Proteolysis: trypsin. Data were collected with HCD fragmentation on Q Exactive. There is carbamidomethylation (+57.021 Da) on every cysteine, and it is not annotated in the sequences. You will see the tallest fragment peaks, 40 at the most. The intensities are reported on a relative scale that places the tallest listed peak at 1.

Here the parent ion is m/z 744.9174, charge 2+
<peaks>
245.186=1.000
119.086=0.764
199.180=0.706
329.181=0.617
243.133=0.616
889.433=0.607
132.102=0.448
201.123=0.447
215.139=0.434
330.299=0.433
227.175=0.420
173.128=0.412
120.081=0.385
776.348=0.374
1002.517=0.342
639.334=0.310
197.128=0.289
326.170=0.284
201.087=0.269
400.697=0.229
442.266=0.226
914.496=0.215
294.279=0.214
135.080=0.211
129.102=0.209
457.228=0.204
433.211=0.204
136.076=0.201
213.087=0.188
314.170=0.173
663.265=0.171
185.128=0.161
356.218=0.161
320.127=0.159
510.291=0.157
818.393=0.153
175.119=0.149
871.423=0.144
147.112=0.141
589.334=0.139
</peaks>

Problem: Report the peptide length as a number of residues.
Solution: A total of 13 residues.

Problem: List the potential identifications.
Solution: IIDDITM(ox)ALLEIL
Confidence in the match: almost certain

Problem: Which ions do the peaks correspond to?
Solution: 132.102 (y(1)), 245.186 (y(2)), 227.175 (b(2)), 457.228 (b(4)), 818.393 (b(7)), 889.433 (b(8)), 1002.517 (b(9)), 356.218 (y(3)-H2O), 871.423 (b(8)-H2O), 199.180 (a(2)), 320.127 (internal TM(ox)A), 433.211 (internal ITM(ox)A)

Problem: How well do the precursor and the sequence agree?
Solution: The calculated m/z comes out at 744.9151, for an error of +3.1 ppm.

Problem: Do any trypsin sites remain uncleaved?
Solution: The peptide contains none.